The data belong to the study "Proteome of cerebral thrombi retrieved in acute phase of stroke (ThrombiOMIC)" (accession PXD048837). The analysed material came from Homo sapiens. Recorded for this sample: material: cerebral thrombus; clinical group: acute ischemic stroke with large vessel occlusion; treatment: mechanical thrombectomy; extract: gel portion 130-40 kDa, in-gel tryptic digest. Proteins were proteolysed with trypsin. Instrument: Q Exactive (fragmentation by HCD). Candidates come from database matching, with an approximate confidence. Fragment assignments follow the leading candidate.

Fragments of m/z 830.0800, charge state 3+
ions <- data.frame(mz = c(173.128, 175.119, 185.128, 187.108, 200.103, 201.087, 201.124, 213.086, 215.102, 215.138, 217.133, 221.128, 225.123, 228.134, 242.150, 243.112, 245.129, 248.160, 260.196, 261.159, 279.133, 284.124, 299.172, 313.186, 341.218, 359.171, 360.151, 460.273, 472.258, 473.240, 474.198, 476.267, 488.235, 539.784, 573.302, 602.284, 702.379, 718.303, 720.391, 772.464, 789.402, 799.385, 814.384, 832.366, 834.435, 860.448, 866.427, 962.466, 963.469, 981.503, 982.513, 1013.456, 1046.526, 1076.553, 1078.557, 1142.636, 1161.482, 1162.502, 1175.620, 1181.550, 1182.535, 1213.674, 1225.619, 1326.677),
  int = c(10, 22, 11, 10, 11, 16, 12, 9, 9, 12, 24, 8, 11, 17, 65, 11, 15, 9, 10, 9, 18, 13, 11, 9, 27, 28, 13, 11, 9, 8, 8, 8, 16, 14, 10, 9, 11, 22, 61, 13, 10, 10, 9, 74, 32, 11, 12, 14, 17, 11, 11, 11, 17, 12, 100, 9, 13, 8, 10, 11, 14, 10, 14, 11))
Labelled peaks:
mz,ion
1078.557,y9
242.150,b2
720.391,y6
834.435,y7
359.171,internal PFN
341.218,b3
963.469,b8 M+1
539.784,y9²⁺
962.466,b8
1225.619,y10
982.513,y8 M+1
981.503,y8
1326.677,y11
702.379,y6-H2O
225.123,b2-NH3
573.302,b5
472.258,b4
248.160,y2
473.240,internal PFDL
476.267,y4
474.198,internal NPFD
Ranked matches:
  IQVMTFNQAETFPFNPFDLTK, probability 99%
PTMs: none
Chemical formula: C116H170N26O33S
Precursor mass error: +1.5 ppm
Intensity explained: 45%
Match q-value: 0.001
Precursor neutral mass: 2487.218 Da